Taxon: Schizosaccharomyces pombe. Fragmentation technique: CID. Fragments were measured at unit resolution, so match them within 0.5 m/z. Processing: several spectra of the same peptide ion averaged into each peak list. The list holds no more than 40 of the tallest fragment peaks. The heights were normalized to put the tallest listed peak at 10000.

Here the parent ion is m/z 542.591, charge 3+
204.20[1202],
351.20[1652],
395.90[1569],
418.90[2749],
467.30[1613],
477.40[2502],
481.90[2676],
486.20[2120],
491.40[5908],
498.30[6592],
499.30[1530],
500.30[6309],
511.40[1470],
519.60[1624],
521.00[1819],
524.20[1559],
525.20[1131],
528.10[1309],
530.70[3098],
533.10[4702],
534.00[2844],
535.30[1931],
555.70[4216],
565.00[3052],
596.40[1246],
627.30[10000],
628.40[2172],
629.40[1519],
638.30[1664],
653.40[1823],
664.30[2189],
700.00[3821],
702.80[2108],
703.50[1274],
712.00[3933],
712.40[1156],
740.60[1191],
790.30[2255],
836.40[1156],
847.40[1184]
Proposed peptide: AHQVVEDGYEFFGK (prob. 99%)
Monoisotopic mass: 1624.7522 Da | Matched intensity: 65% | Bonds covered: 9 of 13 | Organism: Schizosaccharomyces pombe | Order not fixed by the main ion series: A1-V5
Peak identities: y2 = 204.20 | y3 = 351.20 | y6²⁺ = 395.90 | b8²⁺ = 418.90 | y8²⁺ = 481.90 | b9-H2O²⁺ = 491.40 | y4 = 498.30 | y4 M+1 = 499.30 | b9²⁺ = 500.30 | b5 = 535.30 | b10-H2O²⁺ = 555.70 | b10²⁺ = 565.00 | y5 = 627.30 | y5 M+1 = 628.40 | b11²⁺ = 638.30 | b6 = 664.30 | b12-H2O²⁺ = 702.80 | b12²⁺ = 712.00 | b13²⁺ = 740.60 | y6 = 790.30 | b8 = 836.40 | y7 = 847.40